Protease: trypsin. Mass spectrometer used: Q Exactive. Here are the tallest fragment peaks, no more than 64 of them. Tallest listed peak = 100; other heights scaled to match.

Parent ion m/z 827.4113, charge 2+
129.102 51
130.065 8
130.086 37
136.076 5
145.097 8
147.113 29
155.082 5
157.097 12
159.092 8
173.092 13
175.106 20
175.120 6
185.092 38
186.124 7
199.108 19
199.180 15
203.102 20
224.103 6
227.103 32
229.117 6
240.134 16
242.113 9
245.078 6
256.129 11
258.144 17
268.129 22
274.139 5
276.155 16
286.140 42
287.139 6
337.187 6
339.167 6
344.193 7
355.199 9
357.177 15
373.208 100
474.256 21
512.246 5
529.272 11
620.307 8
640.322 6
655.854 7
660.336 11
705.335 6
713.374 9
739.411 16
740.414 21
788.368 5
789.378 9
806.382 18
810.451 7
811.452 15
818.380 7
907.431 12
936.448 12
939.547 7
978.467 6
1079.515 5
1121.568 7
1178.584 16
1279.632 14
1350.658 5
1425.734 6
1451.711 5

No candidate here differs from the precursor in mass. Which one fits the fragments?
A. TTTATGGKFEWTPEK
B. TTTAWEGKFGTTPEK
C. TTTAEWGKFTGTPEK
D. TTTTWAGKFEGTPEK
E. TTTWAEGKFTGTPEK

Answer: A

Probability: 99%
Labelled peaks: y1-18 at 129.10 | y1-17 at 130.09 | internal TA-28 at 145.10 | y1 at 147.11 | internal TA-18 at 155.08 | imm(W) at 159.09 | internal TA at 173.09 | a2 at 175.11 | b2-18 at 185.09 | internal GK at 186.12 | internal TP at 199.11 | b2 at 203.10 | internal PE at 227.10 | internal TTA-18 at 256.13 | y2-18 at 258.14 | internal TTA at 274.14 | y2 at 276.16 | b3-18 at 286.14 | internal TGGK at 344.19 | y3-18 at 355.20 | b4-18 at 357.18 | y3 at 373.21 | y4 at 474.26 | y11^2+ at 640.32 | y5 at 660.34 | y6 at 789.38 | y7 at 936.45 | y9 at 1121.57 | y10 at 1178.58 | y11 at 1279.63 | y12 at 1350.66 | y13 at 1451.71